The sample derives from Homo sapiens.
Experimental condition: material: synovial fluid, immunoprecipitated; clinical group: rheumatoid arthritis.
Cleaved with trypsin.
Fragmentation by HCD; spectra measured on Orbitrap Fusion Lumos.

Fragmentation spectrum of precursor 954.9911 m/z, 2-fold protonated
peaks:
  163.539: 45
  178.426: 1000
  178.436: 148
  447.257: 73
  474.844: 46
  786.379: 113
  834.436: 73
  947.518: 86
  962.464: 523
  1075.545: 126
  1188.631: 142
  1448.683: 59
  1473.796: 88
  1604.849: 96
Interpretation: YAATSQVLLPSKDVMQGT, probability 90%
Modified residues: none | Formula: C83H137N21O28S | Matched intensity: 43% | Measured neutral mass: 1907.968 Da | Peptide ends: one end was not made by the enzyme | Order not shown by the fragments: Y1-V7, P10-V14, Q16-T18
Peak labels:
mz,ion
834.436,b8
947.518,b9
962.464,y9
1075.545,y10
1188.631,y11
1473.796,b14
1604.849,b15